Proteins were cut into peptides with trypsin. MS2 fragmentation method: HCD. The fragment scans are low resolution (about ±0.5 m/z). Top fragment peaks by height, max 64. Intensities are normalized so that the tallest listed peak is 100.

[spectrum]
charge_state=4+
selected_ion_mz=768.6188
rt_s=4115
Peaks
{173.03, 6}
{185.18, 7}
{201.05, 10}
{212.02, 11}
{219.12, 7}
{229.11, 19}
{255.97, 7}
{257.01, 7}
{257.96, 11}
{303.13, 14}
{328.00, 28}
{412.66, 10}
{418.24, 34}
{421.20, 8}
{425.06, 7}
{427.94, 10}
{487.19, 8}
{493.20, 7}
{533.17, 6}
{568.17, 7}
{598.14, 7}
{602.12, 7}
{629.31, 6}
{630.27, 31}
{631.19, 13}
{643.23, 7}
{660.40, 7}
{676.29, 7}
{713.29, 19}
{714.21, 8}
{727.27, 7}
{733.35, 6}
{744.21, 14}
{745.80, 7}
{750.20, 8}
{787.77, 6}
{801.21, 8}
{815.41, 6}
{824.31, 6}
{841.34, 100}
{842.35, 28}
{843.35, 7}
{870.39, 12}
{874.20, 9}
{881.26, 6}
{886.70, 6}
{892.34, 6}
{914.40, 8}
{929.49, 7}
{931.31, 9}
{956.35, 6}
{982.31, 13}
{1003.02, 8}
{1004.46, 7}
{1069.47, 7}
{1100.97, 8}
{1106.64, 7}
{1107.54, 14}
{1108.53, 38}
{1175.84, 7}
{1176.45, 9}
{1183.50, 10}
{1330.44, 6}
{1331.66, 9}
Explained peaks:
229.11: a2 or b4 2+
257.01: b2
303.13: y2
328.00: b3
418.24: y3
421.20: y7 2+
533.17: y4
630.27: y5
631.19: y5 13C
727.27: y6-NH3
744.21: y6
841.34: y7
842.35: y7 13C
1100.97: y19 2+
1183.50: y10
1330.44: y11
Match: C[Pyro-carbamidomethyl]LAEGSGDVAFVKHSTVFDNLPNPDDRK
Probability correct: 0.40